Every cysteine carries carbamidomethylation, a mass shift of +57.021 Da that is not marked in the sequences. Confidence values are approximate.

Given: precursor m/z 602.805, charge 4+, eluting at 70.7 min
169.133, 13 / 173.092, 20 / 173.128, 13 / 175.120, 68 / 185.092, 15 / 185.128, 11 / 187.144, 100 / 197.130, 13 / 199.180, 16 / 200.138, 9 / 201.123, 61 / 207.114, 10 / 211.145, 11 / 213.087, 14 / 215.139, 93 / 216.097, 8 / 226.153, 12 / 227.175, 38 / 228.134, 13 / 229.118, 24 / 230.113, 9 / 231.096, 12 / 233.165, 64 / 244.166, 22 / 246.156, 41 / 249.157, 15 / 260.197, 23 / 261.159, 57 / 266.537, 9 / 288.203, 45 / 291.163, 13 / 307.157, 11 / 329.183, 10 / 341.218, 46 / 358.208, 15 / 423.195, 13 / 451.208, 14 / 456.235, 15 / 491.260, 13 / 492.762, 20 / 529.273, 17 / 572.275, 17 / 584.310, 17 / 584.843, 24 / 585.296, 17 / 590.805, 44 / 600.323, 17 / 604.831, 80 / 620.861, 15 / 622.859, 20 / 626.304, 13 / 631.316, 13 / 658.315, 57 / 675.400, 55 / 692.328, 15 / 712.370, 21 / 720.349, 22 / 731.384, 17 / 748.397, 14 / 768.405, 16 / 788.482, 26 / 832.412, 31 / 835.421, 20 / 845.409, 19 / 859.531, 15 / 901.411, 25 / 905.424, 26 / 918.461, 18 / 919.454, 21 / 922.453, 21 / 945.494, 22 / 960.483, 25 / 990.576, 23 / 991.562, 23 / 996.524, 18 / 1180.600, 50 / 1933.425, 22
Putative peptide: RVDSAEWGVDLPSVEAQLGSHR
Probability: 0.90
Other possibilities: none in contention
Modified residues: none
Explained intensity: 18%
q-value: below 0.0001
Marked peaks:
  175.12 y1
  451.21 b8 2+
  456.24 y4
  529.27 b5
  584.31 y16 3+
  590.81 y11 2+
  658.32 b6
  768.41 y7
  901.41 b8
  996.52 y9
  1180.60 y11

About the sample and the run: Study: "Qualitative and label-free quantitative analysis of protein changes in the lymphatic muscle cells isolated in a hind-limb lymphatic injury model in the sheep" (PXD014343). The sample material stems from Ovis aries. Primary lymphatic muscle cells (passages 5-7) lysed in 8 M urea/2% SDS/ammonium bicarbonate, sonicated, reduced, alkylated, trypsin digested; label-free LC-MS/MS on Q Exactive Plus (spectral counting and MS1 area). Conditions of this sample: material: primary lymphatic muscle cells (cultured); medium: DMEM high glucose with 10% fetal bovine serum; pooling: cells pooled from three sheep by leg of origin. Protease: trypsin.